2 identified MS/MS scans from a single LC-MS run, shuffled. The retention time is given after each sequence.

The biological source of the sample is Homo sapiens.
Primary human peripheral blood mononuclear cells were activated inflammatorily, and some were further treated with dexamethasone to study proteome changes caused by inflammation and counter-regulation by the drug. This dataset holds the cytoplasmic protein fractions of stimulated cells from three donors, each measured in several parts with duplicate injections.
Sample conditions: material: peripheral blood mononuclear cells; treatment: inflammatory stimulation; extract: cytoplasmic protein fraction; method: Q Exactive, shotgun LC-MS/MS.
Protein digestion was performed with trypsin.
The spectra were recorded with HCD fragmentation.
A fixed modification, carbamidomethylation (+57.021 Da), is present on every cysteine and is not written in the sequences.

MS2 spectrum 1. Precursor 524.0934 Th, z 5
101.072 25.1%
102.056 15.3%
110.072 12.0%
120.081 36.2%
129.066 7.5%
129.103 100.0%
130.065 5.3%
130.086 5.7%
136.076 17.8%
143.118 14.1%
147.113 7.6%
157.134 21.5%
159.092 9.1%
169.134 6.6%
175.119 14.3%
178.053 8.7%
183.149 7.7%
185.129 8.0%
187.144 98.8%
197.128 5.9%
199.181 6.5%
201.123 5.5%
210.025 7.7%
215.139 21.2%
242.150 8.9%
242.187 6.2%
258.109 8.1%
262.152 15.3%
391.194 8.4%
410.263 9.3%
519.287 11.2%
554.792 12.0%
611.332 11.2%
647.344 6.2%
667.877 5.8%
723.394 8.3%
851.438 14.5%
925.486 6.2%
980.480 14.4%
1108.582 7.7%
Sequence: TLALKLQEQEQLLKEGFQKESR - 0.99
Fragment ions: 101.07 Q immonium; 102.06 E immonium; 120.08 F immonium; 157.13 int LA-CO; 175.12 y1+; 185.13 int LA; 187.14 a2+; 197.13 b2-H2O+; 215.14 b2+; 242.15 int LQ; 242.19 int LK; 258.11 int QE; 262.15 y2+; 391.19 y3+; 519.29 y4+; 554.79 y9++; 611.33 y10++; 647.34 y5+; 667.88 y11++; 723.39 y12-NH3++; 851.44 y7+; 980.48 y8+; 1108.58 y9+
Recorded at 117.1 min

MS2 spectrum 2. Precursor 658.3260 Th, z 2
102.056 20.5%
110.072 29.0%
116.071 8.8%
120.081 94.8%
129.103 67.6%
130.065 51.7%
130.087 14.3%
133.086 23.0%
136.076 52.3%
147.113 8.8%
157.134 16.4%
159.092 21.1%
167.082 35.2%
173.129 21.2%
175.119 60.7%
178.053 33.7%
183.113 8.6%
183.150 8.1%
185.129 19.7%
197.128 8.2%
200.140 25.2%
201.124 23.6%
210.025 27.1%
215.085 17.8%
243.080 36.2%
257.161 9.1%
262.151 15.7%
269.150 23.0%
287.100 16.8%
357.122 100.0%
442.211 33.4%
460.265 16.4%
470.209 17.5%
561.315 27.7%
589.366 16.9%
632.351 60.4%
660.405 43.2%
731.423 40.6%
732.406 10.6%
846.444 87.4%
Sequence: [Gln->pyro-Glu]-QMNIDVATWVR - 0.99
Fragment ions: 159.09 W immonium; 175.12 y1+; 215.09 a2+; 243.08 b2+; 257.16 y2-NH3+; 357.12 b3+; 442.21 a4+; 460.27 y3+; 470.21 b4+; 561.32 y4+; 632.35 y5+; 731.42 y6+; 846.44 y7+
Recorded at 217.0 min